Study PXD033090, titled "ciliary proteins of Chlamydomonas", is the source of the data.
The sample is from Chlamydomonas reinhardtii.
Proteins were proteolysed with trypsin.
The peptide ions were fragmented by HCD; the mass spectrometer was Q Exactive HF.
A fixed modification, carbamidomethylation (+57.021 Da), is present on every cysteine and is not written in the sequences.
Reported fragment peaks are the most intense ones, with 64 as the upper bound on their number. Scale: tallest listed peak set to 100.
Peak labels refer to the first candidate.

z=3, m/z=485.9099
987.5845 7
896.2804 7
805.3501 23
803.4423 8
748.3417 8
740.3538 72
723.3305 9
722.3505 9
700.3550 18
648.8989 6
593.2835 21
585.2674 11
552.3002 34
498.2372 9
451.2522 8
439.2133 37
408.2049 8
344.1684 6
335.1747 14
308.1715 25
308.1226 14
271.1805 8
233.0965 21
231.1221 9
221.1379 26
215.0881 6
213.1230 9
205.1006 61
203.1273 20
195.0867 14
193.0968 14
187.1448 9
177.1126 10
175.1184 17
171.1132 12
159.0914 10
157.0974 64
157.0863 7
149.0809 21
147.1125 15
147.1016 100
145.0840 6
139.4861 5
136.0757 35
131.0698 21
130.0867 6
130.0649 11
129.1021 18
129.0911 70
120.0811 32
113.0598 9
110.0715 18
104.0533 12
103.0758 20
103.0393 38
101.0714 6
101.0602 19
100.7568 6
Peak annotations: 147.1125 y1+, 335.1747 y3+, 498.2372 y4+, 585.2674 y5+, 748.3417 y6+, 805.3501 y7+, 195.0867 b2+, 308.1715 b3+, 439.2133 b4+, 552.3002 b5+, 129.1021 y1-H2O+, 130.0867 y1-NH3+, 308.1226 int. GYS, 104.0533 imm. M, 110.0715 imm. H, 136.0757 imm. Y
Top candidate: HGLMLVGYSYGMK, 99%
Molecular formula: C66H102N16O17S2
Monoisotopic mass: 1454.7050 Da
Cleavages seen: 10 of 12
Measured neutral mass: 1454.708 Da
Residues whose order the peaks leave open: H1-G2, G11-M12